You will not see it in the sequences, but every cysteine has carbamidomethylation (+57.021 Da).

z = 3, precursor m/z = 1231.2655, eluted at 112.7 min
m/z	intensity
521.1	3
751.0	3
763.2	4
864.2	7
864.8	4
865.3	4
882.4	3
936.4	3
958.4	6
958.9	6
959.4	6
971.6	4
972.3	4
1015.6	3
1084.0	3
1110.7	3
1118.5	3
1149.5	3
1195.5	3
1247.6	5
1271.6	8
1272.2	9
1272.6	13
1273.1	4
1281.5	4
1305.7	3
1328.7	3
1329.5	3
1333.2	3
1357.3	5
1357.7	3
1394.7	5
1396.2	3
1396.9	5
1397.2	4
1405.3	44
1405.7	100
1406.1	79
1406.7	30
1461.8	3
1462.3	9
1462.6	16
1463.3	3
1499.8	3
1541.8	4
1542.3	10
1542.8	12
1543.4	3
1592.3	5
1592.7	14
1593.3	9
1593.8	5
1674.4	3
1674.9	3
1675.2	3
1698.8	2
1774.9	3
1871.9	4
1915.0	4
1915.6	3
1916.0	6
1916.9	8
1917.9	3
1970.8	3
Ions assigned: 971.6 -> y8 | 1118.5 -> y9 +F | 1281.5 -> y10 +Y | 1499.8 -> y12 +AF | 1015.6 -> y18++ | 1272.6 -> y23++ | 1328.7 -> y24++ +L | 1357.3 -> y25++ +G | 1405.7 -> y26++ +P | 1462.6 -> y27++ +L | 1542.3 -> y28++ +C | 1592.7 -> y29++ +T | 1674.4 -> y30++ +Y | 882.4 -> b8 | 1149.5 -> b11 +PGL | 1305.7 -> b13 +GV
Sequence: AGTDYTCLPGLGVN(deam)EIISTGGDAFYFPLLKDEEK (0.55); AGTDYTCLPGLGVNEIISTGGDAFYFPLLKDEEK at M+1 (0.25); none of these (0.20)
A deamidated peptide is hard to tell from a heavier isotope of the unmodified one.
Neutral mass: 3690.775 Da

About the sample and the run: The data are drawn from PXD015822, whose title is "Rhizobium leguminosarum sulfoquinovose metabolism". Species sampled: Rhizobium cf. leguminosarum. Recorded for this sample: material: whole cell lysate; treatment: sulfoquinovose. Digest: trypsin. MS2 spectra: CID, acquired on LTQ Orbitrap Elite. The fragment scans are low resolution (about ±0.5 m/z).